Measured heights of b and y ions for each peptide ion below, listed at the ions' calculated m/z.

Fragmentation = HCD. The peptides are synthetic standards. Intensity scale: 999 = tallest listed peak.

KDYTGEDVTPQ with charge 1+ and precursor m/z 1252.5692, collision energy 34
m_z=147.076; abundance=22; annotation=y1
m_z=244.129; abundance=681; annotation=y2
m_z=345.177; abundance=334; annotation=y3
m_z=407.193; abundance=232; annotation=b3
m_z=508.240; abundance=242; annotation=b4
m_z=559.272; abundance=24; annotation=y5
m_z=565.262; abundance=121; annotation=b5
m_z=694.304; abundance=447; annotation=b6
m_z=745.336; abundance=82; annotation=y7
m_z=809.331; abundance=999; annotation=b7
m_z=846.384; abundance=73; annotation=y8
m_z=908.400; abundance=420; annotation=b8
m_z=1009.447; abundance=428; annotation=y9

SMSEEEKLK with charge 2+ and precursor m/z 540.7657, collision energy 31
m_z=147.113; abundance=129; annotation=y1
m_z=219.080; abundance=297; annotation=b2
m_z=260.197; abundance=50; annotation=y2
m_z=306.112; abundance=46; annotation=b3
m_z=388.292; abundance=68; annotation=y3
m_z=431.729; abundance=288; annotation=y7++
m_z=497.250; abundance=155; annotation=y8++
m_z=517.334; abundance=66; annotation=y4
m_z=646.377; abundance=130; annotation=y5
m_z=775.420; abundance=134; annotation=y6
m_z=862.452; abundance=999; annotation=y7
m_z=934.419; abundance=55; annotation=b8
m_z=993.492; abundance=22; annotation=y8

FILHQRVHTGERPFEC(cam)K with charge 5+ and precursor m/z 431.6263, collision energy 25
m_z=147.113; abundance=136; annotation=y1
m_z=261.160; abundance=219; annotation=b2
m_z=307.143; abundance=203; annotation=y2
m_z=340.657; abundance=47; annotation=y5++
m_z=344.535; abundance=37; annotation=b8+++
m_z=375.178; abundance=56; annotation=y9+++
m_z=420.865; abundance=41; annotation=y10+++
m_z=483.229; abundance=71; annotation=y7++
m_z=505.921; abundance=92; annotation=y12+++
m_z=511.740; abundance=268; annotation=y8++
m_z=516.299; abundance=51; annotation=b8++
m_z=548.607; abundance=972; annotation=y13+++
m_z=562.264; abundance=227; annotation=y9++
m_z=594.294; abundance=999; annotation=y14+++
m_z=616.660; abundance=51; annotation=b15+++
m_z=630.793; abundance=43; annotation=y10++
m_z=631.988; abundance=163; annotation=y15+++
m_z=680.307; abundance=36; annotation=y5
m_z=680.327; abundance=36; annotation=y11++

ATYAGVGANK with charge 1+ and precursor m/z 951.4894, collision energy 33
m_z=147.113; abundance=69; annotation=y1
m_z=261.156; abundance=309; annotation=y2
m_z=332.193; abundance=176; annotation=y3
m_z=336.155; abundance=163; annotation=b3
m_z=389.214; abundance=999; annotation=y4
m_z=407.193; abundance=87; annotation=b4
m_z=464.214; abundance=225; annotation=b5
m_z=488.283; abundance=319; annotation=y5
m_z=545.304; abundance=652; annotation=y6
m_z=563.282; abundance=84; annotation=b6
m_z=616.341; abundance=301; annotation=y7
m_z=620.304; abundance=74; annotation=b7
m_z=691.341; abundance=45; annotation=b8
m_z=779.405; abundance=198; annotation=y8
m_z=880.452; abundance=57; annotation=y9

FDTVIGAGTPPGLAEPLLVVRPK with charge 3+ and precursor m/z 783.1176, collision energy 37
m_z=147.113; abundance=9; annotation=y1
m_z=244.166; abundance=50; annotation=y2
m_z=263.103; abundance=444; annotation=b2
m_z=356.247; abundance=4; annotation=y6++
m_z=364.150; abundance=461; annotation=b3
m_z=400.267; abundance=62; annotation=y3
m_z=461.316; abundance=34; annotation=y8++
m_z=463.219; abundance=74; annotation=b4
m_z=499.335; abundance=90; annotation=y4
m_z=576.303; abundance=22; annotation=b5
m_z=598.404; abundance=131; annotation=y5
m_z=617.898; abundance=6; annotation=y11++
m_z=633.324; abundance=25; annotation=b6
m_z=646.408; abundance=10; annotation=y12++
m_z=694.935; abundance=135; annotation=y13++
m_z=704.361; abundance=15; annotation=b7
m_z=711.488; abundance=110; annotation=y6
m_z=743.461; abundance=999; annotation=y14++
m_z=793.985; abundance=7; annotation=y15++
m_z=824.572; abundance=41; annotation=y7
m_z=862.430; abundance=4; annotation=b9
m_z=921.624; abundance=461; annotation=y8
m_z=1050.667; abundance=102; annotation=y9
m_z=1121.704; abundance=155; annotation=y10
m_z=1234.788; abundance=26; annotation=y11
m_z=1291.810; abundance=71; annotation=y12
m_z=1388.862; abundance=197; annotation=y13
m_z=1485.915; abundance=135; annotation=y14